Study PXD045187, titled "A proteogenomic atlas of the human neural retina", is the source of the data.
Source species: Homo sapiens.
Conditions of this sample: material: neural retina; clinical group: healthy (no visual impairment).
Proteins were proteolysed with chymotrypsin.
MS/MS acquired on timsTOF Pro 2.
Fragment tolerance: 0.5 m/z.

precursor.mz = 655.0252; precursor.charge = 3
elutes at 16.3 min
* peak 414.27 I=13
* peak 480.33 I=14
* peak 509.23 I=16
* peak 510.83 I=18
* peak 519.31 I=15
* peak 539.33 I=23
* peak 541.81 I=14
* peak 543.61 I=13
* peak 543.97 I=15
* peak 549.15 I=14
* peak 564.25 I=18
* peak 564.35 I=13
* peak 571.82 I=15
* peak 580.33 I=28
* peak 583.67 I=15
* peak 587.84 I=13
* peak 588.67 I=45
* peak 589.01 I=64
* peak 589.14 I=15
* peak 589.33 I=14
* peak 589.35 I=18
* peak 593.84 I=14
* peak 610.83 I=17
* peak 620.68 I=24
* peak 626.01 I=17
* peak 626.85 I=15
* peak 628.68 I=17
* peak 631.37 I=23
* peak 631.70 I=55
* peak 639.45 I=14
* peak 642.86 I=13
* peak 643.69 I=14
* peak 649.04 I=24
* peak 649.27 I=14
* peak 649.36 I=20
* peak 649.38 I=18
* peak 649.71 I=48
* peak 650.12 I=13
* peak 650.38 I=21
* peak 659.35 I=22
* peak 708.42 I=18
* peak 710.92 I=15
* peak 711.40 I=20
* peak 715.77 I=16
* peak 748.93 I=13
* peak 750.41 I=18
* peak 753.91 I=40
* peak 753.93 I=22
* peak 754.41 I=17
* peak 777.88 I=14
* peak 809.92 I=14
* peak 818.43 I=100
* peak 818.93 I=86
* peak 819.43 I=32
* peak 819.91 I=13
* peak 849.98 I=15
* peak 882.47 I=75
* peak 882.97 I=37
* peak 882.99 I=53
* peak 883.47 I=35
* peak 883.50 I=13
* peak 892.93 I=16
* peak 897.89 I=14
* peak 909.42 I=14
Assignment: AKKESDLNGAQIKLREY, near certain
Chemical formula: C85H143N25O28
Calculated monoisotopic mass: 1962.0534 Da
Precursor error: +0.2 ppm
Bond coverage: 11 of 16
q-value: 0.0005
Organism: Homo sapiens
Residues whose order the peaks leave open: S5-D6, L7-N8, A10-Q11, R15-Y17
Assignments: y8(2+) 510.83, y9(2+) 539.33, b11(2+) 571.82, y4 580.33, y16(3+) 631.70, parent-H2O(3+) 649.27, b6 659.35, y5 708.42, b14(2+) 748.93, y13(2+) 753.91, y14(2+) 818.43, y15(2+) 882.47